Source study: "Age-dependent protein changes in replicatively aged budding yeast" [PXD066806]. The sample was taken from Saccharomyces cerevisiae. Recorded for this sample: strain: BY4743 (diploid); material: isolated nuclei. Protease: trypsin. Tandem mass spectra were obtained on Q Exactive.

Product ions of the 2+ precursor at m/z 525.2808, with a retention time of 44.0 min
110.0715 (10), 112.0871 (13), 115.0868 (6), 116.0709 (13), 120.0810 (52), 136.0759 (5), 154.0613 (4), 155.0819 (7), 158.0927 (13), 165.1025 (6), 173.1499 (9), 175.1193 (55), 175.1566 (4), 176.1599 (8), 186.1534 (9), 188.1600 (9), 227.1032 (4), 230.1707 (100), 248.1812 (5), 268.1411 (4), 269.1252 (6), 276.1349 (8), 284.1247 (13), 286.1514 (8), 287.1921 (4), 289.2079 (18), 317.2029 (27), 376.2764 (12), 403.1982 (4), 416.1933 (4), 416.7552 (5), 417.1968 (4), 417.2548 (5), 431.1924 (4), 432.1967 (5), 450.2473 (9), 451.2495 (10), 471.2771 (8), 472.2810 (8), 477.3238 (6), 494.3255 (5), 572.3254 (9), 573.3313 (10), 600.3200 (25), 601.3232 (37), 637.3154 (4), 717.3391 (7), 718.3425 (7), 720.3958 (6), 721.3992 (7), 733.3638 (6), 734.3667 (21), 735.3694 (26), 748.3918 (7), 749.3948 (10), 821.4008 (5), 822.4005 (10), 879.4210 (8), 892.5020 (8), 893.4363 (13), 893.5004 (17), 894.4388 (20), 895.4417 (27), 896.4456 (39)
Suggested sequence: (tmt)-SPGEFQR (75%) or something else (25%)
Annotation: [(112.0871, "imm. R-NH3"), (120.0810, "imm. F"), (158.0927, "y1-NH3+"), (175.1193, "y1+"), (230.1707, "tag ion"), (284.1247, "internal PGE"), (286.1514, "y2-NH3+"), (289.2079, "a1+"), (317.2029, "b1+"), (431.1924, "internal PGEF"), (450.2473, "y3+"), (471.2771, "b3+"), (572.3254, "a4+"), (600.3200, "b4+"), (733.3638, "y6+")]